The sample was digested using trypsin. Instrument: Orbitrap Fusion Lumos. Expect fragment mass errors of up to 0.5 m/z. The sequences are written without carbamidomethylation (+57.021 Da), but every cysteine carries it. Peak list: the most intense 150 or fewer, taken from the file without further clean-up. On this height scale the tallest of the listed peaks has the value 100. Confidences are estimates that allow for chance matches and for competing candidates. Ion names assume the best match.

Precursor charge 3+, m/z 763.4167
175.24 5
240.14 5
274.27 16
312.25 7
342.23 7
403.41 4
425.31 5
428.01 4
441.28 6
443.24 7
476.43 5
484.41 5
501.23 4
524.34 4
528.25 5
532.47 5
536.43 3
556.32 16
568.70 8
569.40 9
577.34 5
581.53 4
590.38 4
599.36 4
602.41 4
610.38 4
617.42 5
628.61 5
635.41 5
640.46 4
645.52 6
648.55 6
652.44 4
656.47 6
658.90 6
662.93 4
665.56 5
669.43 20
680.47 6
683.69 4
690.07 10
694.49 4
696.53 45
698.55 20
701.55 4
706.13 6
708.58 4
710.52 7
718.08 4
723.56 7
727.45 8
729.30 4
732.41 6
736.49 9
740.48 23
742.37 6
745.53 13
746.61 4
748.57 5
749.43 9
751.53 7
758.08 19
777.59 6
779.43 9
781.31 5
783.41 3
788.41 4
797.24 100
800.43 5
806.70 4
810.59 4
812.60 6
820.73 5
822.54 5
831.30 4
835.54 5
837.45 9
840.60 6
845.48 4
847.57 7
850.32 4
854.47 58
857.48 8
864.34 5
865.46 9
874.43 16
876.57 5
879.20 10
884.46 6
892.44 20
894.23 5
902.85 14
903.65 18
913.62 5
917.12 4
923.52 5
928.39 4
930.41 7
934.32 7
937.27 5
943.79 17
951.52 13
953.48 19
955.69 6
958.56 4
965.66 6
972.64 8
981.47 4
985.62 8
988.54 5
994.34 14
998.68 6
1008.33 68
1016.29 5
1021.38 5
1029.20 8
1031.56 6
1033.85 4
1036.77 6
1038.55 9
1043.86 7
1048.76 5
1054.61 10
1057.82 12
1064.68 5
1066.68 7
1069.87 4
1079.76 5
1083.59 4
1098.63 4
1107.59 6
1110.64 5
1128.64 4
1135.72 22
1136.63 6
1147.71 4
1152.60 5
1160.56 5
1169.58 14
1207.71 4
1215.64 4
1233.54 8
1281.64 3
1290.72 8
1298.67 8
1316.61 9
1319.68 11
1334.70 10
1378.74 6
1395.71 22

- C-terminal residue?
  R (arginine).

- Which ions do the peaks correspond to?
  y1 175.24, y2 274.27, y6 732.41, y12^2 669.43, y15^2 797.24, y16^2 854.47, y17^2 902.85, b4 484.41, b5 581.53, b6 696.53, b9 951.52, b10 1064.68, b11 1135.72, b15^2 779.43, b17^2 879.20, b18^2 943.79, b19^2 1008.33, b20^2 1057.82, y9-18 1038.55, b11^2 or y10-18^2 568.70, b11 M+1 1136.63

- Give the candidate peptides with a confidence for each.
    ITIRPDPSALAPPARAEEEVR 99%